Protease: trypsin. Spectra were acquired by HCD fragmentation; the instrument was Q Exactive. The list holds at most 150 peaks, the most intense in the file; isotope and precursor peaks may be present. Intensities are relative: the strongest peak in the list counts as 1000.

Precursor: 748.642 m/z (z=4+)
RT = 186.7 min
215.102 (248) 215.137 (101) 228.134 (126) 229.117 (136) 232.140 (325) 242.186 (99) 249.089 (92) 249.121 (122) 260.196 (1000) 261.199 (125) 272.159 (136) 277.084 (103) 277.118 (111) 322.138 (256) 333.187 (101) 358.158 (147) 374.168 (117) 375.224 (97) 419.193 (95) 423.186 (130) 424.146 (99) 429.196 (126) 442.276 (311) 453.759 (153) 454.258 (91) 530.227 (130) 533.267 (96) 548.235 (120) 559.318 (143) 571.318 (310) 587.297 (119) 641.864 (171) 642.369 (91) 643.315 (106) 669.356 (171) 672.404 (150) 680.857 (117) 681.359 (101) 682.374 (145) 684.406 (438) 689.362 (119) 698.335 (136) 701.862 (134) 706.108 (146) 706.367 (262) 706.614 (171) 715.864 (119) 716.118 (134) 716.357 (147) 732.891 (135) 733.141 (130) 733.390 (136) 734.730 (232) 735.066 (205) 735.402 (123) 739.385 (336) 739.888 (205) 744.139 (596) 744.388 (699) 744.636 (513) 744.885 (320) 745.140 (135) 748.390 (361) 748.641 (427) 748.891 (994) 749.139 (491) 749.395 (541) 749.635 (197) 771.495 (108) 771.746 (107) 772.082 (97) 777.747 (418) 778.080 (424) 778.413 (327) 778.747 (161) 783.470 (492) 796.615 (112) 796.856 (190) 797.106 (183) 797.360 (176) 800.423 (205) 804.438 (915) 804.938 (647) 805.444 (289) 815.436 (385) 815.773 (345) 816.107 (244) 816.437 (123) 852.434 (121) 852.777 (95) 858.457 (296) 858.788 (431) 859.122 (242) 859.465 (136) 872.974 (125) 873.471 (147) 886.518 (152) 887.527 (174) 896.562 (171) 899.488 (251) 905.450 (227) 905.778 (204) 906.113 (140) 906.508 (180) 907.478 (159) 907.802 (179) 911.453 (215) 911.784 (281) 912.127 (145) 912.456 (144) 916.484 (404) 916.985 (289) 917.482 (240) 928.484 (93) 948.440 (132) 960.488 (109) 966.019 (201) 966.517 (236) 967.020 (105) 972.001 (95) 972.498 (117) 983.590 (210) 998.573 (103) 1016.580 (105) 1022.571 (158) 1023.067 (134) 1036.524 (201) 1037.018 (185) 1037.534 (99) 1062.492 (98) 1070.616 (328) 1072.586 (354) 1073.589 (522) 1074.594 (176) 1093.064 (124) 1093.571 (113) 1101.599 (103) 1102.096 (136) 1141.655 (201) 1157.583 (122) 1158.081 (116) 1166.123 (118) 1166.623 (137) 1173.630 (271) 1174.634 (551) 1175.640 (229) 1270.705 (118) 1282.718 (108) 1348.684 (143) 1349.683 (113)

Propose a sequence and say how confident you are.
* LGTM[+15.9949]EIESALVSHPAVAEAAVVGRPDDLK (0.99)

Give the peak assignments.
260.196 = y2, 748.891 = prec++++ M+1, 804.438 = y16++, 744.388 = prec-NH3++++, 804.938 = y16++ M+1, 744.139 = prec-H2O++++, 749.395 = prec++++ M+3, 744.636 = prec-NH3++++ M+1, 749.139 = prec++++ M+2, 858.788 = y25+++ M+1, 748.641 = prec++++, 778.080 = y23+++ M+1, 777.747 = y23+++, 916.484 = y18++, 815.436 = y24+++, 815.773 = y24+++ M+1, 778.413 = y23+++ M+2, 744.885 = prec-NH3++++ M+2, 858.457 = y25+++, 916.985 = y18++ M+1, 805.444 = y16++ M+2, 911.784 = b27+++ M+1, 899.488 = y8, 816.107 = y24+++ M+2, 859.122 = y25+++ M+2, 917.482 = y18++ M+2, 966.517 = y19++ M+1, 734.730 = y22+++, 911.453 = b27+++, 735.066 = y22+++ M+1, 800.423 = y7, 966.019 = y19++, 778.747 = y23+++ M+3, 907.478 = y26+++, 1022.571 = y20++, 873.471 = y17++ M+1, 912.127 = b27+++ M+2, 912.456 = b27+++ M+3, 1166.623 = y23++ M+1, 272.159 = b3, 1102.096 = y22++ M+1, 745.140 = prec-NH3++++ M+3, 1023.067 = y20++ M+1, 948.440 = b9, 530.227 = b5-H2O, 872.974 = y17++, 261.199 = y2 M+1, 1093.064 = y22-NH3++, 735.402 = y22+++ M+2, 816.437 = y24+++ M+3, 1157.583 = y23-NH3++, 548.235 = b5, 587.297 = y5, 1166.123 = y23++, 1158.081 = y23-NH3++ M+1, 1093.571 = y22-NH3++ M+1, 643.315 = b6-H2O, 967.020 = y19++ M+2, 1101.599 = y22++, 998.573 = y9, 242.186 = y2-H2O, 375.224 = y3, 419.193 = b4